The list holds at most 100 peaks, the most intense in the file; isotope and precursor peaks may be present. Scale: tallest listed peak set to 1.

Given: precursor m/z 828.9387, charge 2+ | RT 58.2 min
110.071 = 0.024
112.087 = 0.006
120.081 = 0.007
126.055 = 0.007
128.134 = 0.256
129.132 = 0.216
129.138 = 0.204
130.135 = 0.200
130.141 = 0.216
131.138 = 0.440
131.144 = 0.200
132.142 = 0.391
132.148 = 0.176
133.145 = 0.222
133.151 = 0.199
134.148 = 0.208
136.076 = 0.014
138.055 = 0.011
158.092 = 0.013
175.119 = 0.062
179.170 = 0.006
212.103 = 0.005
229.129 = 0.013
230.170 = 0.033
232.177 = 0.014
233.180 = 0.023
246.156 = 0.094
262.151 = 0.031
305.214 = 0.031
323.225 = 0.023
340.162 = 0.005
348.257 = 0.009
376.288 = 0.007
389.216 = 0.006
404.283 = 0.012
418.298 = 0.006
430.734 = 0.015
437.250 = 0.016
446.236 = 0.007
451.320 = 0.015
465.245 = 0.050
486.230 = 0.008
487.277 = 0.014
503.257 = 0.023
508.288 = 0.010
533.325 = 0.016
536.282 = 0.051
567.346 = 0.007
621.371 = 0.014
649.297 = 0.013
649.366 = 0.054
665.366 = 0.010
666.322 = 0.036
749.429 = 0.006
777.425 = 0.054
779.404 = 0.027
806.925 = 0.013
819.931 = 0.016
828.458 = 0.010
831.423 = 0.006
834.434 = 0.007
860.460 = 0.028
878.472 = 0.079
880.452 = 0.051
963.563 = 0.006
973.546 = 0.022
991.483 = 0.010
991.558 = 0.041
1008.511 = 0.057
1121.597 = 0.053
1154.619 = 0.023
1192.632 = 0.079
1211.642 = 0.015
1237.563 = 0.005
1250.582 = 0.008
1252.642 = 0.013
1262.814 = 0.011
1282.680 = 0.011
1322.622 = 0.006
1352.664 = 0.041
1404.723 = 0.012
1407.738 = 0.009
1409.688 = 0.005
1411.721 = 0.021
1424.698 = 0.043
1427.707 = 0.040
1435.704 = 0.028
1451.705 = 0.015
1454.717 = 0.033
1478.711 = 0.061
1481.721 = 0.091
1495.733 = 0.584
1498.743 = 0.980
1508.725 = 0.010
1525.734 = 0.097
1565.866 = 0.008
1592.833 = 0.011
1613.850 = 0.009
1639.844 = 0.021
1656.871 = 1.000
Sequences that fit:
- [+304.2071]-C[+57.0215]ALQTIYGAEAR (confidence 0.99)
Molecular formula: C65[13C]7H118N18[15N]2O22S
Bonds covered: 11 of 11
Organism: Rattus norvegicus
Neutral mass: 1655.863 Da
Residues whose order the peaks leave open: none
Labelled peaks: 112.087 immonium R-NH3, 128.134 reporter ion, 129.132 reporter ion, 129.138 reporter ion, 130.135 reporter ion, 130.141 reporter ion, 131.138 reporter ion, 131.144 reporter ion, 132.142 reporter ion, 132.148 reporter ion, 133.145 reporter ion, 133.151 reporter ion, 134.148 reporter ion, 136.076 immonium Y, 158.092 y_1-NH3+, 175.119 y_1+, 229.129 y_2-NH3+, 246.156 y_2+, 305.214 cleaved tag, 437.250 a_1+, 446.236 y_4+, 465.245 b_1+, 486.230 y_5-NH3+, 503.257 y_5+, 508.288 a_2+, 536.282 b_2+, 621.371 a_3+, 649.297 y_6-NH3+, 649.366 b_3+, 666.322 y_6+, 749.429 a_4+, 777.425 b_4+, 779.404 y_7+, 819.931 p-H2O++, 860.460 b_5-H2O+, 878.472 b_5+, 880.452 y_8+, 963.563 a_6+, 973.546 b_6-H2O+, 991.483 y_9-NH3+, 991.558 b_6+, 1008.511 y_9+, 1121.597 y_10+, 1154.619 b_7+, 1192.632 y_11+, 1211.642 b_8+, 1282.680 b_9+, 1411.721 b_10+, 1656.871 p+

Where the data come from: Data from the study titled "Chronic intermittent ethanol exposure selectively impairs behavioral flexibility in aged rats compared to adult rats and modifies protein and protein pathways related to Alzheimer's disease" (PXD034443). The sample was sourced from Rattus norvegicus. Conditions of this sample: material: hippocampus; time: aged (70 weeks old at start); tmt mix: ethanol gavage and water gavage rats; fraction: 4. Protease for the digest: trypsin. Instrument | Q Exactive HF.